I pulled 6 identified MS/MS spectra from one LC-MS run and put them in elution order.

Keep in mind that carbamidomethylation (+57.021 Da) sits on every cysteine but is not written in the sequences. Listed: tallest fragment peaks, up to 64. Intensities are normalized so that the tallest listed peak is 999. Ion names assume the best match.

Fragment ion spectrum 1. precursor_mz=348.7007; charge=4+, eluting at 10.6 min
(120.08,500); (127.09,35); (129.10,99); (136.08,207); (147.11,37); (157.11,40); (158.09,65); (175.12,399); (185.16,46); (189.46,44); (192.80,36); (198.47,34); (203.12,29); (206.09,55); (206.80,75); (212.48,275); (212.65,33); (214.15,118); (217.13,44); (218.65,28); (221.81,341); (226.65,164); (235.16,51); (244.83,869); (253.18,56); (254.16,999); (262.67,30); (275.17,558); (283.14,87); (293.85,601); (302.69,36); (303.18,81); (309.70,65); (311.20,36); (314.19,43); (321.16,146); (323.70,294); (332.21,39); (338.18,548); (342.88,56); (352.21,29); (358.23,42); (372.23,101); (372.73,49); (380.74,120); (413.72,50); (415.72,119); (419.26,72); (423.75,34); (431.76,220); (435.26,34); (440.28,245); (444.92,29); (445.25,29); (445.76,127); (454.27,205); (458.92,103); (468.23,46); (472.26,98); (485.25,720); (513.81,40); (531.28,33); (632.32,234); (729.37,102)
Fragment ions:
175.12	y1+ +R
338.18	y2+ +Y
485.25	y3+ +F
632.32	y4+ +F
729.37	y5+ +P
413.72	y6++ +P
157.11	b2++ +RR
235.16	b3++ +R
189.46	b4+++ +P
332.21	b5++ +P
221.81	b5+++
380.74	b6++ +P
254.16	b6+++
454.27	b7++ +F
303.18	b7+++
352.21	b8+++ +F
158.09	y1-NH3+
321.16	y2-NH3+
468.23	y3-NH3+
226.65	b3-NH3++
275.17	b4-NH3++
323.70	b5-NH3++
372.23	b6-NH3++
445.76	b7-NH3++
120.08	F immonium
136.08	Y immonium
Leading candidate: RRRPPPFFYR
Estimated probability: 0.99

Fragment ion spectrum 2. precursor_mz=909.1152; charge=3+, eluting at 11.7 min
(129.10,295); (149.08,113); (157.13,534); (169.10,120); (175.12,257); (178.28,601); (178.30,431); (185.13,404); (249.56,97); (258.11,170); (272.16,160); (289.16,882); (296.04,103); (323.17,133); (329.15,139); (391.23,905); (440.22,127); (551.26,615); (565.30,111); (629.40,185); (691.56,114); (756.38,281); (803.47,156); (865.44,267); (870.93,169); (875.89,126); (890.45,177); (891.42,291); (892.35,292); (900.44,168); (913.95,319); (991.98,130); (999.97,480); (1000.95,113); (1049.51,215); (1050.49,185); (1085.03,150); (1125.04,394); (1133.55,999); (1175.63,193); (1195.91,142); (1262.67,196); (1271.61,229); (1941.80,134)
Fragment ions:
629.40	y6+
803.47	y8+ +SS
1175.63	y12+
1262.67	y13+ +S
913.95	y18++
999.97	y20++ +GD
1049.51	y21++ +V
1085.03	y22++ +A
1133.55	y23++ +P
185.13	b2+ +AL
272.16	b3+ +S
129.10	y1-H2O+
1125.04	y23-NH3++
157.13	a2+
329.15	int. SSPG
440.22	int. PAVGD
Leading candidate: ALSSTPAVGDSPENHSGSVESSPGSLKK
Estimated probability: 0.90

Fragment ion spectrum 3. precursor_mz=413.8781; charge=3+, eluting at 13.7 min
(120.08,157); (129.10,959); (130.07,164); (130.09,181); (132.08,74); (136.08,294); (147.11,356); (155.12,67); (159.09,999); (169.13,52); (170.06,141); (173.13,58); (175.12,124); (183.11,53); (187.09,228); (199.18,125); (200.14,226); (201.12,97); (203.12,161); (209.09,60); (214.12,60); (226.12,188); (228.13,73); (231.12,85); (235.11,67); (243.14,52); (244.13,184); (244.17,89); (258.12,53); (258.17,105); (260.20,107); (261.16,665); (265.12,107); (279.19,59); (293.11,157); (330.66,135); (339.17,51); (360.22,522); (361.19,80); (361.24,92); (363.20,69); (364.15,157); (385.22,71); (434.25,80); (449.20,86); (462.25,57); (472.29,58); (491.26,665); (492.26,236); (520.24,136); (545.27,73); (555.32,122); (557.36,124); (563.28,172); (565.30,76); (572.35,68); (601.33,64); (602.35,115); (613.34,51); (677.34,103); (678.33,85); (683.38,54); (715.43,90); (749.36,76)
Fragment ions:
147.11	y1+ +K
261.16	y2+ +N
360.22	y3+ +V
491.26	y4+ +M
677.34	y5+ +W
200.14	b2+ +AK
363.20	b3+ +Y
563.28	b5+ +EA
749.36	b6+ +W
129.10	y1-H2O+
130.09	y1-NH3+
243.14	y2-H2O+
244.13	y2-NH3+
330.66	y5-NH3++
183.11	b2-NH3+
545.27	b5-H2O+
203.12	int. MV-CO
214.12	int. VN
231.12	int. MV
258.12	int. AW
265.12	int. YE-CO
293.11	int. YE
364.15	int. YEA
136.08	Y immonium
159.09	W immonium
Leading candidate: AKYEAWMVNK
Estimated probability: 0.99

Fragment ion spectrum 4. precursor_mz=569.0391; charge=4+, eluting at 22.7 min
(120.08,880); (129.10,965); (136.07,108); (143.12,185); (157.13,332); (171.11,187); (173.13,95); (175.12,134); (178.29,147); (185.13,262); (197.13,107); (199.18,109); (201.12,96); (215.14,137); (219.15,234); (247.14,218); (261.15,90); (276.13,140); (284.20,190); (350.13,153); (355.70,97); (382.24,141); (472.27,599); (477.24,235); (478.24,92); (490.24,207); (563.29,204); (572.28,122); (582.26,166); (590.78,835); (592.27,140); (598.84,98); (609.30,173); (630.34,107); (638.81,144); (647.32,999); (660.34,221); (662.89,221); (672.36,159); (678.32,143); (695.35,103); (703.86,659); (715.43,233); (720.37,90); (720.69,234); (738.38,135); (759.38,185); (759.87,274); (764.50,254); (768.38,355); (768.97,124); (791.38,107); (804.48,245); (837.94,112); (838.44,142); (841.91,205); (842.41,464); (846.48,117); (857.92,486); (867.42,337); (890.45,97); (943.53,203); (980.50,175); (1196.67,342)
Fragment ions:
175.12	y1+ +R
477.24	y4+ +SQS
592.27	y5+ +D
842.41	y7+ +HL
490.24	y8++ +H
590.78	y10++ +SN
647.32	y11++ +L
703.86	y12++ +L
768.38	y13++ +E
841.91	y14++ +F
720.69	y18+++
738.38	b6+
867.42	b7+ +E
980.50	b8+ +L
582.26	y10-NH3++
638.81	y11-NH3++
695.35	y12-NH3++
759.38	y13-H2O++
759.87	y13-NH3++
720.37	b6-H2O+
173.13	int. LS-CO
201.12	int. LS
350.13	int. SDF
120.08	F immonium
Leading candidate: IKSDFFELLSNHHLDSQSR
Estimated probability: 0.99

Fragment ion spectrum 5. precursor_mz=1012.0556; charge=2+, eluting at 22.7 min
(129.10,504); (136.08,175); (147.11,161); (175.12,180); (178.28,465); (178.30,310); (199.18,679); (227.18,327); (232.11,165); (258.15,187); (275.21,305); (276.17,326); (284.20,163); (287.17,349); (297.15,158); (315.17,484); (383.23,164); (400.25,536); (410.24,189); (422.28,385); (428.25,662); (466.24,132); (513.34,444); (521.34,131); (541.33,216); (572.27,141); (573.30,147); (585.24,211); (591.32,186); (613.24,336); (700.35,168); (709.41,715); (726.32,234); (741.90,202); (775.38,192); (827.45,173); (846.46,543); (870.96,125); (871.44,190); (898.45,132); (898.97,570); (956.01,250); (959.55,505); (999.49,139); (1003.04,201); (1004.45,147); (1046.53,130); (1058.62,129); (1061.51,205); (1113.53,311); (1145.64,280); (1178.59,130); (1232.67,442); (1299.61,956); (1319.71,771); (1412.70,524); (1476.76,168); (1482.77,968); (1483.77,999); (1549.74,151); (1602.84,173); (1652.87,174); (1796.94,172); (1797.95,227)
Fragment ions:
147.11	y1+ +K
275.21	y2+ +K
422.28	y3+ +F
521.34	y4+ +V
709.41	y6+ +GM
846.46	y7+ +H
959.55	y8+ +L
1058.62	y9+ +V
1145.64	y10+ +S
1232.67	y11+ +S
1319.71	y12+ +S
1482.77	y13+ +Y
741.90	y13++
1652.87	y15+ +GI
1796.94	y17+ +GS
898.97	y17++
227.18	b2+ +IL
284.20	b3+ +G
428.25	b5+ +SG
541.33	b6+ +I
129.10	y1-H2O+
410.24	b5-H2O+
199.18	a2+
400.25	a5+
513.34	a6+
1003.04	parent-H2O++
258.15	int. LGS
276.17	int. FK
315.17	int. LGSG
136.08	Y immonium
1483.77	y13+ isotope
1797.95	y17+ isotope
Leading candidate: ILGSGIYSSSVLHGMVFKK
Estimated probability: 0.99

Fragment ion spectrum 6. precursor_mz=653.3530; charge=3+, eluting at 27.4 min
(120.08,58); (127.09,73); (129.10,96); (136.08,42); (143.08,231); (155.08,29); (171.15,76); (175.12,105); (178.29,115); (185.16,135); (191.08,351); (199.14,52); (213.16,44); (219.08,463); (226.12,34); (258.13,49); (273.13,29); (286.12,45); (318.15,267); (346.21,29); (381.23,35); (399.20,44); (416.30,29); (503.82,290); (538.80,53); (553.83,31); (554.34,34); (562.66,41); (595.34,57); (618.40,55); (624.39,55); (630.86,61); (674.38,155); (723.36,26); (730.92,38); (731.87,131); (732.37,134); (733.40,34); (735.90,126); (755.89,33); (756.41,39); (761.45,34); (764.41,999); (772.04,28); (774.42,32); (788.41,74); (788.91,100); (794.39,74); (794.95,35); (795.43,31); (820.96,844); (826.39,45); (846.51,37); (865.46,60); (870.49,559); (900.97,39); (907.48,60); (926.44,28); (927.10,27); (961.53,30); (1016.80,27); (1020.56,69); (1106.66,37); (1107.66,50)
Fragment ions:
175.12	y1+ +R
503.82	y9++
735.90	y12++ +YWD
764.41	y13++ +G
820.96	y14++ +L
870.49	y15++ +V
219.08	b2+ +SM
318.15	b3+ +V
191.08	a2+
185.16	int. VL-CO
213.16	int. VL
136.08	Y immonium
Leading candidate: SMVLGYWDIRGLAHAIR
Estimated probability: 0.90

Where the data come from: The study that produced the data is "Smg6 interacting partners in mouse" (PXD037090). The sample comes from Mus musculus. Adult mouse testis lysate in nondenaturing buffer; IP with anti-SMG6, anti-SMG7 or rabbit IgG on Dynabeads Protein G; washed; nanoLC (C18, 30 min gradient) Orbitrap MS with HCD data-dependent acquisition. The sample was digested using trypsin. Precursors were fragmented using HCD; instrument: LTQ Orbitrap Elite.